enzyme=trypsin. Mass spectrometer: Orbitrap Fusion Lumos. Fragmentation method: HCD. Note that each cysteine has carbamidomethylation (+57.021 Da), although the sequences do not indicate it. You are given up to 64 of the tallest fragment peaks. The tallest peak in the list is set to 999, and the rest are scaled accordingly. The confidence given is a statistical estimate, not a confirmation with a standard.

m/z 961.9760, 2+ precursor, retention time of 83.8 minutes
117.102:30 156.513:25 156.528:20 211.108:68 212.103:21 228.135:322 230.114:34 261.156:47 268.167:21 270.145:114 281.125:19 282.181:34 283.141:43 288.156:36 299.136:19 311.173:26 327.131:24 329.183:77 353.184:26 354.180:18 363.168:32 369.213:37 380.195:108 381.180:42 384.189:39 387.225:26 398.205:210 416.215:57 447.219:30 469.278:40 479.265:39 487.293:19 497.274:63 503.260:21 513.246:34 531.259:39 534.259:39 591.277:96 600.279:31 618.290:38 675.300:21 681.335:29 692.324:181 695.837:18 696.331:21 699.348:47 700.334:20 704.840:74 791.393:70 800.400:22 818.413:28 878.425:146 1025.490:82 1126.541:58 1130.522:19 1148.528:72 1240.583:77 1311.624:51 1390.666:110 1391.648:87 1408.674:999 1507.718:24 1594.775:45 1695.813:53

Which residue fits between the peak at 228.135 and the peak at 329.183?
gap=101.048; residue=threonine (T); residue mass=101.048

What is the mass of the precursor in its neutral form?
Multiplying (m/z − 1.00728) by 2 gives a neutral mass of 1921.937 Da.

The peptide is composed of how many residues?
The peptide has 19 residues.

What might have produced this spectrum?
VQTSVPANTFSVTGSADNK, 99%

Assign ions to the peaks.
y2: 261.156
y4: 447.219
y5: 534.259
y6: 591.277
y7: 692.324
y8: 791.393
y9: 878.425
y10: 1025.490
y10 2+: 513.246
y11: 1126.541
y12: 1240.583
y13: 1311.624
y14: 1408.674
y14 2+: 704.840
y16: 1594.775
y17: 1695.813
b2: 228.135
b3: 329.183
b4: 416.215
y7-NH3: 675.300
y14-H2O: 1390.666
y14-NH3: 1391.648
y14-H2O 2+: 695.837
y14-NH3 2+: 696.331
b2-NH3: 211.108
b3-H2O: 311.173
b4-H2O: 398.205
b5-H2O: 497.274
internal-QT-H2O: 212.103
internal-QT: 230.114
internal-VPA: 268.167
internal-TSV-H2O: 270.145
internal-PAN: 283.141
internal-TSV: 288.156
internal-NTF: 363.168
internal-PANT: 384.189
internal-PANTF: 531.259
internal-PANTFS: 618.290

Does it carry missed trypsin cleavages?
Missed cleavages: none.